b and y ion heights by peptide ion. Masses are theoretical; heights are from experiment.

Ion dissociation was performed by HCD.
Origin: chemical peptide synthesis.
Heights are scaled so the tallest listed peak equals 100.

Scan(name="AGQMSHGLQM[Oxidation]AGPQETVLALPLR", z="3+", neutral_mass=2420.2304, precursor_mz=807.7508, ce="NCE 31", mz=[129.066,175.119,257.124,385.256,455.714,498.340,529.231,564.750,569.377,593.261,612.256,618.869,669.277,682.461,705.816,770.338,781.529,782.361,820.861,870.396,882.577,910.420,1011.620,1057.455,1128.492,1139.678,1185.514,1236.731,1293.753], I=[3,15,6,43,4,29,14,7,56,10,8,15,6,100,5,6,39,20,4,4,50,27,38,20,25,13,43,24,15], assignment=["b2","y1","b3","y3","b9^2","y4","b10^2","b11^2","y5","b12^2","b6","y11^2","b7","y6","b14^2","b15^2","y7","b8","b16^2","b17^2","y8","b9","y9","b10","b11","y10","b12","y11","y12"])

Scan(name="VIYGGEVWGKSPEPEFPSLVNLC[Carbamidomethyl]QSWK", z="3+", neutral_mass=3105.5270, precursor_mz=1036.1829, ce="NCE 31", mz=[147.113,213.160,333.192,376.223,420.224,433.245,548.283,574.300,619.309,666.342,708.313,718.377,739.877,821.397,852.924,888.436,904.456,917.446,935.440,961.478,965.972,1009.488,1034.509,1073.536,1102.046,1147.593,1176.605,1195.086,1234.625,1244.620,1331.678,1337.652,1366.163,1402.700,1447.695,1478.746,1704.841], I=[7,41,9,9,14,3,10,3,28,40,33,21,16,17,19,3,12,3,59,7,7,7,43,9,16,17,19,17,22,9,100,3,3,24,10,14,9], assignment=["y1","b2","y2","b3","y3","b4","y4","y9^2","b6","y11^2","y5","b7","y12^2","y6","y14^2","b16^2","b8","y15^2","y7","b9","y16^2","y17^2","y8","y18^2","y19^2","y9","b11","y20^2","y10","y21^2","y11","y23^2","y24^2","b13","y25^2","y12","y14"])

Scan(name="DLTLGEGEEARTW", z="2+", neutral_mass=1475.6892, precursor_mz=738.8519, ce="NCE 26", mz=[205.097,229.118,306.145,330.166,443.250,462.246,500.271,517.731,533.283,574.273,586.283,624.796,629.314,636.807,662.326,686.336,791.368,815.378,848.390,944.421,977.432,1015.458,1034.454,1147.538,1171.559,1248.585,1272.607], I=[5,24,11,54,5,11,7,3,13,15,1,18,6,1,15,2,9,2,54,1,20,1,100,22,6,8,2], assignment=["y1","b2","y2","b3","b4","y3","b5","y9^2","y4","y10^2","b11^2","y11^2","b6","b12^2","y5","b7","y6","b8","y7","b9","y8","b10","y9","y10","b11","y11","b12"])

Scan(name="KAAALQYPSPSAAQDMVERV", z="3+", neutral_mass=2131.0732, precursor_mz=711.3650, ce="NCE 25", mz=[118.086,200.139,274.187,403.230,422.240,438.716,455.298,465.756,474.234,502.298,553.269,557.798,583.356,593.317,601.795,628.835,633.339,692.865,693.838,746.420,748.366,750.378,775.369,876.424,930.504,947.461,1018.499,1105.531,1202.583], I=[28,6,11,17,6,11,11,6,11,17,17,17,33,17,100,17,39,11,50,50,50,17,11,39,56,28,17,50,22], assignment=["y1","b2","y2","y3","b8^2","y7^2","b5","b9^2","y8^2","y4","y10^2","b11^2","b6","b12^2","y11^2","b13^2","y5","b14^2","y13^2","b7","y6","b15^2","y14^2","y7","b9","y8","y9","y10","y11"])

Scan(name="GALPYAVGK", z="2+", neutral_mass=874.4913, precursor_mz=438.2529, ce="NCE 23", mz=[129.066,204.134,242.150,303.203,317.682,374.224,537.303,634.356,747.440], I=[3,2,13,2,39,21,5,100,7], assignment=["b2","y2","b3","y3","y6^2","y7^2","y5","y6","y7"])

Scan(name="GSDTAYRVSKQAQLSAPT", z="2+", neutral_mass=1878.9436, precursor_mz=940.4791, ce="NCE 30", mz=[217.118,260.088,288.155,361.135,375.187,432.173,488.271,595.236,597.299,616.330,632.818,687.367,696.847,751.337,753.389,796.905,810.939,815.426,832.424,850.405,880.950,937.437,1030.553,1065.532,1193.591,1264.628,1392.687,1505.771,1592.803,1663.840], I=[100,3,13,7,1,7,3,3,5,3,7,2,13,17,13,13,6,11,44,19,4,26,2,13,9,11,8,3,3,10], assignment=["y2","b3","y3","b4","y4","b5","y5","b6","b11^2","y6","b12^2","y7","b13^2","b7","b14^2","b15^2","y15^2","y8","b16^2","b8","b17^2","b9","y10","b10","b11","b12","b13","b14","b15","b16"])

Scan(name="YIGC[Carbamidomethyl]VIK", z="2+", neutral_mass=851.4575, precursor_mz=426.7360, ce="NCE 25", mz=[147.113,260.197,277.155,359.265,519.296,576.317,689.401], I=[3,4,10,1,1,100,20], assignment=["y1","y2","b2","y3","y4","y5","y6"])